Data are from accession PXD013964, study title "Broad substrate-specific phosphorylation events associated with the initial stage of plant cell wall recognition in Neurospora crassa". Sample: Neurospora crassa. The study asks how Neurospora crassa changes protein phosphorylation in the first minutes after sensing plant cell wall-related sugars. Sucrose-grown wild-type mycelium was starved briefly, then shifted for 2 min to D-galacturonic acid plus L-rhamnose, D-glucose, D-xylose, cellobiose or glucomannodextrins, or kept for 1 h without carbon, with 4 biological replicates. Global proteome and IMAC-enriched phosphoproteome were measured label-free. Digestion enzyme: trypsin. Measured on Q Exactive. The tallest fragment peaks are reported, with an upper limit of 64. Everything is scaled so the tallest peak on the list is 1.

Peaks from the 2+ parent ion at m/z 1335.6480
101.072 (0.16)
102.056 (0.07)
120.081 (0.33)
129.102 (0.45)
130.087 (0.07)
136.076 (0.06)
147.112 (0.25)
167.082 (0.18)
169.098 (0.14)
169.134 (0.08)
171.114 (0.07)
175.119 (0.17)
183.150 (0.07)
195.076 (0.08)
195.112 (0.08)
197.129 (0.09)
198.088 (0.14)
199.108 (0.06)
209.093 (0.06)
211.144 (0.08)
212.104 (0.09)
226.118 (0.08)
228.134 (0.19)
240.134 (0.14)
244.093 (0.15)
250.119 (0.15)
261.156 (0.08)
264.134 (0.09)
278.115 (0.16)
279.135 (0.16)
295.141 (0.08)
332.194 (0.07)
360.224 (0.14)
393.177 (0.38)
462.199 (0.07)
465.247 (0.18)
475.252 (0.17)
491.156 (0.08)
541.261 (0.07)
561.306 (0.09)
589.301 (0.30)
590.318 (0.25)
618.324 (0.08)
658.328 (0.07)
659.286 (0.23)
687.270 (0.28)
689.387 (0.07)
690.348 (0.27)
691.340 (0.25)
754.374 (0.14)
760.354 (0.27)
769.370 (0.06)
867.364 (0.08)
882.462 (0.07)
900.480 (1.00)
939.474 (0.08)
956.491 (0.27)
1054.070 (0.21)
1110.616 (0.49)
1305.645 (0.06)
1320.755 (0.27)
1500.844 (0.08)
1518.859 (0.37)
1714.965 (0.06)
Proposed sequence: GLQS(+79.97)PPES(+79.97)PVPTPLPLPLSQDNVK 0.99
Modified residues: phosphorylation on S4 and phosphorylation on S8; Calculated mass: 2669.2755 Da; Explained intensity: 45%; Bonds covered: 10 of 23; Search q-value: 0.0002; Source protein: Uncharacterized protein (NCU09017, Q7S0R6); Residues: 172-195; Protein's organism: Neurospora crassa; Order not shown by the fragments: G1-L2, Q3-S8, P9-V10, P11-T12, P13-L14, P15-L16, P17-L18, S19-Q20, N22-V23
Fragment ions:
101.07  Q immonium
102.06  E immonium
129.10  y1-18
130.09  y1-17
147.11  y1
171.11  b2
360.22  y3
465.25  b5-98
475.25  y4
491.16  internal-S(+79.97)PPE
541.26  internal-PLSQD
690.35  y6
691.34  b7-98
882.46  y8-18
900.48  y8
1054.07  y20-98^2
1110.62  y10
1320.76  y12
1500.84  y14-18
1518.86  y14
1714.97  y16